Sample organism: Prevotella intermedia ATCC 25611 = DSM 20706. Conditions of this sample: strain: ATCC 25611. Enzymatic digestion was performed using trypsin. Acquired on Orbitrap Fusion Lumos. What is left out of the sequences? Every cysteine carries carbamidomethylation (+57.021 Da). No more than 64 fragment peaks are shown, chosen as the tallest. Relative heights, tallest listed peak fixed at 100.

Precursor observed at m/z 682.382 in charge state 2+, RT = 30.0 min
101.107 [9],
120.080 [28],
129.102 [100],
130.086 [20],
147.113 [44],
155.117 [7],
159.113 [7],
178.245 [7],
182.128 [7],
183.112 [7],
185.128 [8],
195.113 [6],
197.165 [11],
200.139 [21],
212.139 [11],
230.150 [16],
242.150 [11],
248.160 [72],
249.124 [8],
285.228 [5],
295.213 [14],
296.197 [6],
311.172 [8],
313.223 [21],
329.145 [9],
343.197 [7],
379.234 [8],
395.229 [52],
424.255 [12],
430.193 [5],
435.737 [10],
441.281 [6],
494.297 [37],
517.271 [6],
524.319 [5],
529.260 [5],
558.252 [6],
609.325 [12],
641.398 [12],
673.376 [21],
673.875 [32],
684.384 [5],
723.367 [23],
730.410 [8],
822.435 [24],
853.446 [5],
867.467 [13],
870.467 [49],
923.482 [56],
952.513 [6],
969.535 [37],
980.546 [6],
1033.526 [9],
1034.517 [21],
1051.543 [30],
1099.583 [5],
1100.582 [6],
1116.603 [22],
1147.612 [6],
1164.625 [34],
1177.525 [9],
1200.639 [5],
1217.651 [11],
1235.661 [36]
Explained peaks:
a1: 101.107
F immonium: 120.080
y1-H2O: 129.102
y1-NH3: 130.086
y1: 147.113
b2-H2O: 182.128
b2-NH3: 183.112
int. AL: 185.128
b2: 200.139
y2-H2O: 230.150
int. LQ: 242.150
y2: 248.160
int. FT: 249.124
a3: 285.228
b3-H2O: 295.213
b3-NH3: 296.197
b3: 313.223
int. VND: 329.145
int. LQT: 343.197
y3: 395.229
b4-NH3: 424.255
int. TVND: 430.193
b8^2: 435.737
b4: 441.281
y4: 494.297
y9-H2O^2: 517.271
b5-H2O: 524.319
y5: 609.325
b6: 641.398
precursor-H2O^2: 673.376
precursor-NH3^2: 673.875
y6: 723.367
y7: 822.435
b8-NH3: 853.446
b8: 870.467
y8: 923.482
b9-NH3: 952.513
b9: 969.535
y9-H2O: 1033.526
y9-NH3: 1034.517
y9: 1051.543
b10-NH3: 1099.583
b10-NH3+i: 1100.582
b10: 1116.603
y10: 1164.625
b11: 1217.651
y11: 1235.661
Proposed sequence: KALQTVNDVFTK
Probability correct: 99%
PTMs: none; Elemental formula: C61H102N16O19; Share of listed intensity explained: 89%; Backbone bonds with an ion: 11 of 11; Observed mass: 1362.749 Da; Order not shown by the fragments: none